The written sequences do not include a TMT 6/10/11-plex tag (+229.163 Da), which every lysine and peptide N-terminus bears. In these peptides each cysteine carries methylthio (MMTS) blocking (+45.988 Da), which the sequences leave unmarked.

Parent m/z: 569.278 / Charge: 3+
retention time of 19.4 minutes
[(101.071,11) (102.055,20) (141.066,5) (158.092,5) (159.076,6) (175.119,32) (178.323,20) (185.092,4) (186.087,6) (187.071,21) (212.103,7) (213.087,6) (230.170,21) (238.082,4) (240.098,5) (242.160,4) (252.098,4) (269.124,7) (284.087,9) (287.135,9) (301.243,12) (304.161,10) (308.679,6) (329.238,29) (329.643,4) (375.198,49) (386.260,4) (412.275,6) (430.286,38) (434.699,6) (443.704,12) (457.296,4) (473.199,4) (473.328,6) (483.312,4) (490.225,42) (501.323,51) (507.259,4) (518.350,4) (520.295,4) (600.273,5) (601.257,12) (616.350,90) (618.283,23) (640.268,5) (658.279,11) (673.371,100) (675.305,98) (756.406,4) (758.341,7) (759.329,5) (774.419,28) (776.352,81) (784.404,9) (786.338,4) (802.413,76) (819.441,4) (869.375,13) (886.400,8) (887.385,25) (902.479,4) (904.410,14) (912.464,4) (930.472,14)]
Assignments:
101.07  imm(Q)
102.06  imm(E)
141.07  internal-TG-H2O
158.09  y1-NH3
159.08  internal-TG
175.12  y1
186.09  internal-GQ
187.07  internal-AD
230.17  whole tag
287.14  y2-NH3
301.24  a1
304.16  y2
329.24  b1
329.64  y6-NH3++
375.20  y3
412.28  b2-H2O
430.29  b2
443.70  y8-H2O++
473.20  y4-NH3
473.33  a3
483.31  b3-H2O
490.23  y4
501.32  b3
600.27  y5-H2O
601.26  y5-NH3
616.35  b4
618.28  y5
658.28  y6-NH3
673.37  b5
675.31  y6
758.34  y7-H2O
759.33  y7-NH3
774.42  a6
776.35  y7
784.40  b6-H2O
802.41  b6
886.40  y8-H2O
887.39  y8-NH3
902.48  a7
904.41  y8
912.46  b7-H2O
930.47  b7
What it could be:
* VTADGEQTGQDAER: near certain
Modifications: only the fixed ones
Formula: C65[13C]4H113N20[15N]O29
Theoretical neutral mass: 1704.8118 Da
Matched intensity: 88%
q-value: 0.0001
Protein match: Laminin subunit alpha-2 (Lama2, Q60675)
Protein positions: 1653-1666
Protein's organism: Mus musculus

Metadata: Taxonomy: Mus musculus. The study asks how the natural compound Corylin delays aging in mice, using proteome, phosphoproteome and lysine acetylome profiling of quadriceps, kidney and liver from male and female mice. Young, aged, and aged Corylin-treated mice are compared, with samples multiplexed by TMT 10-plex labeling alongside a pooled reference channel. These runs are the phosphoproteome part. Sample conditions: strain: C57BL/6J; material: quadriceps muscle; extract: TiO2 phosphopeptide enrichment (acetyl-lysine flow-through); sex: male; mixed groups: young, aged, aged + Corylin, pooled reference. The peptides come from proteins digested with trypsin. Measured on Orbitrap Fusion Lumos.